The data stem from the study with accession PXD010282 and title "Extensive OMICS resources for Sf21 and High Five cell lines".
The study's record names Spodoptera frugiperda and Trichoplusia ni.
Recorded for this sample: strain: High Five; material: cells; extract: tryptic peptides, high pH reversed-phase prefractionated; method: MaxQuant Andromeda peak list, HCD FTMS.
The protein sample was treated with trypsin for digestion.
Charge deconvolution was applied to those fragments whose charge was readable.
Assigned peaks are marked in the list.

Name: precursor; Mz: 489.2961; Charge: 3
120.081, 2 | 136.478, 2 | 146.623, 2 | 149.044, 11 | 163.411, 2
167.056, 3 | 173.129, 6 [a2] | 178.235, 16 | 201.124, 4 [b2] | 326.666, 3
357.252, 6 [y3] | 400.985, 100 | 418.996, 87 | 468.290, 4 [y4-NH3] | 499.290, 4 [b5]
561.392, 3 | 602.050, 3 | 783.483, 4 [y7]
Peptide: SLGLQIANALQPIK
Confidence in the match: probable
Other contenders: n/a
Explained intensity: 10% | Bonds covered: 4 of 13 | From protein: Ubiquinone biosynthesis monooxygenase COQ6, mitochondrial (LOC113499099, A0A7E5W401) | Taxon: Trichoplusia ni | Residues whose order the peaks leave open: S1-L2, G3-Q5, I6-A7, N8-Q11, P12-K14